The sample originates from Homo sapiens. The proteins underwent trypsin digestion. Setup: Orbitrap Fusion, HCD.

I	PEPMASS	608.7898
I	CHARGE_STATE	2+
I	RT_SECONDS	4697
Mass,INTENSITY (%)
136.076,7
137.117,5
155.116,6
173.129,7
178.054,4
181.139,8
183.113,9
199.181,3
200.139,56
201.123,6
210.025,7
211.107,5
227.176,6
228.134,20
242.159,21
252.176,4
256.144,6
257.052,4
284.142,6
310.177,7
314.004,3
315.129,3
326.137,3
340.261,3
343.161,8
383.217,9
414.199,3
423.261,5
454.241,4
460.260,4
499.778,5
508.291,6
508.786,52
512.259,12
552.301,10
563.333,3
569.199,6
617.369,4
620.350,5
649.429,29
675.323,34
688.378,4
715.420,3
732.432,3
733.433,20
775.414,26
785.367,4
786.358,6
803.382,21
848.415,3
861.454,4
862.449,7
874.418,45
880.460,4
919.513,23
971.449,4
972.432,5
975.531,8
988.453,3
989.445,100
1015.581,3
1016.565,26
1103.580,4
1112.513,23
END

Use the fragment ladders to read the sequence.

Neutral precursor mass: 1215.565 Da, from m/z 608.7898 at charge 2+.

Stepping through the y ions from the C-terminus, beginning from water plus a proton (19.018):
y1 181.139: +162.121 = R(+6.02)
y2 252.176: +71.037 = A
y3 383.217: +131.041 = M
y4 512.259: +129.042 = E
y5 675.323: +163.064 = Y
y6 803.382: +128.059 = Q
y7 874.418: +71.036 = A
y8 989.445: +115.027 = D
From the final y ion to the whole peptide (MH+): 227.13 = tentatively A + R, or L/I + N, or Q + V, order unknown

Reading the b ions from the N-terminus, with a proton (1.007) as the start:
b2 228.134: +227.127 = tentatively A + R, or L/I + N, or Q + V, order unknown
b3 343.161: +115.027 = D
b4 414.199: +71.038 = A

The steps fix (227.127 Da)DAQYEMAR(+6), where a mass stands for residues that they leave open.

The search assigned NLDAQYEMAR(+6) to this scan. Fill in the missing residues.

The gap of 227.127 is NL, calculated 227.127.
Peptide mass: 1215.565 Da (calculated).

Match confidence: 0.99
Matched peaks: 136.076 = Imm-Y, 181.139 = y1, 200.139 = a2, 211.107 = b2-17, 228.134 = b2, 252.176 = y2, 315.129 = int(DAQ), 326.137 = b3-17, 343.161 = b3, 383.217 = y3, 414.199 = b4, 512.259 = y4, 675.323 = y5, 785.367 = y6-18, 786.358 = y6-17, 803.382 = y6, 874.418 = y7, 989.445 = y8